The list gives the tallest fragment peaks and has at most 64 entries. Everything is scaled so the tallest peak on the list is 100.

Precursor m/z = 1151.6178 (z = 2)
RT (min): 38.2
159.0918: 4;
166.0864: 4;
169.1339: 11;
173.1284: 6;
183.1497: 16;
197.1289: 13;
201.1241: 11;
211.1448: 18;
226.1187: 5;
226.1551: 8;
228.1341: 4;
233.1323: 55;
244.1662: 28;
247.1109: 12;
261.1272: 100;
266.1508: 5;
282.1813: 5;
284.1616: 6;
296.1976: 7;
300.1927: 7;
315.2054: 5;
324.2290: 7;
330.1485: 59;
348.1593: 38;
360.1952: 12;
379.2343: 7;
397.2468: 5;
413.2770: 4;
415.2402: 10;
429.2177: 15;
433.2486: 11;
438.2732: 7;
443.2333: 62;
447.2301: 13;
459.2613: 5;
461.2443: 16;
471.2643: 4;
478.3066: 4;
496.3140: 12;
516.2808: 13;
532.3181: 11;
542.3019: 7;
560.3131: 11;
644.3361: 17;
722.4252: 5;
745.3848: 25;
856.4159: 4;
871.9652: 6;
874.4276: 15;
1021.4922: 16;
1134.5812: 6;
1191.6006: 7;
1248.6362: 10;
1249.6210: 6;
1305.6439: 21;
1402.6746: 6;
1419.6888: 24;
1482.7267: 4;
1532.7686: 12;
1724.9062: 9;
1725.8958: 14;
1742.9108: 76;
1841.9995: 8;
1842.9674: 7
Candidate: M[Oxidation]LSIVPLLNGGGLFETGAGGSAPK, probability 0.99
Modifications: oxidation on M1
Formula: C102H168N26O32S
Calculated mass: 2301.2039 Da
Error: +7.5 ppm
Cleavages seen: 18 of 23
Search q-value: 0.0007
Protein match: Isocitrate dehydrogenase [NADP] (idh, A0A0K2G8E9)
Organism: Nitrospira moscoviensis
Measured neutral mass: 2301.221 Da
Residues the ladder does not order: M1-L2, P6-L7, G17-A18, G20-S21, P23-K24
Fragment assignments:
LS-CO internal 173.1284
PL-CO internal 183.1497
b2-CH4SO 197.1289
LS internal 201.1241
PL internal 211.1448
y2-H2O 226.1551
LN internal 228.1341
a2 233.1323
y2 244.1662
b2 261.1272
SIV-H2O internal 282.1813
b3-CH4SO 284.1616
SIV internal 300.1927
y3 315.2054
PLL internal 324.2290
b3-H2O 330.1485
b3 348.1593
b4-CH4SO 397.2468
LSIV internal 413.2770
a4 433.2486
PLLN internal 438.2732
b4-H2O 443.2333
y5 459.2613
b4 461.2443
b5-CH4SO 496.3140
y6 516.2808
a5 532.3181
b5-H2O 542.3019
b5 560.3131
y8 644.3361
y9 745.3848
y10-H2O 856.4159
y19++ 871.9652
y10 874.4276
y11 1021.4922
y12 1134.5812
y13 1191.6006
y14 1248.6362
y15 1305.6439
y16-NH3 1402.6746
y16 1419.6888
y17 1532.7686
y19-H2O 1724.9062
y19-NH3 1725.8958
y19 1742.9108

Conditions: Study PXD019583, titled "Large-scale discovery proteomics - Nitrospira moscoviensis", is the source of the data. Derived from Nitrospira moscoviensis. Experimental condition: strain: M-1; genome: NZ_CP011801.1; material: cells; medium: NOB mineral salts medium with nitrite; setting: membrane bioreactor, steady state; extract: membrane protein fraction (DDM solubilised). Protease: trypsin. Acquisition instrument: Q Exactive.